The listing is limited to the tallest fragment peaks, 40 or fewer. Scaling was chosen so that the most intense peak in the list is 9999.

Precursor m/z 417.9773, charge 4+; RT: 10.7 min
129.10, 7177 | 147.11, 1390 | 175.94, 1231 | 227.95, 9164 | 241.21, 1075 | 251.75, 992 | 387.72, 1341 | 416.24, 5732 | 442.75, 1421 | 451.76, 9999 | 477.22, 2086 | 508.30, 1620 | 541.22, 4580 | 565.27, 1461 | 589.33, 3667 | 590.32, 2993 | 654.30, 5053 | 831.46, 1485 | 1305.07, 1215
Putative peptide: M(ox)GHAGAIIAGGKGGAKEK (strong, 90%)
PTMs: oxidation on M1
Molecular formula: C70H121N23O22S
Theoretical neutral mass: 1667.8777 Da
Error: +1.4 ppm
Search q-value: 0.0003
Interpreted peaks:
  129.10 y1-H2O
  147.11 y1
  387.72 y8 2+
  416.24 y9 2+
  442.75 y10-H2O 2+
  451.76 y10 2+
  477.22 b6-CH4SO
  508.30 y11 2+
  541.22 b6
  589.33 y6
  654.30 b7
  831.46 y9

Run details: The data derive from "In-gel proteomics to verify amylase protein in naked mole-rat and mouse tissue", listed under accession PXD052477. Species listed for the study: Mus musculus and Heterocephalus glaber. Recorded for this sample: extract: in-gel tryptic digest. Enzymatic digestion was performed using trypsin. The mass spectrometer used was Orbitrap Exploris 480, with HCD as the fragmentation method.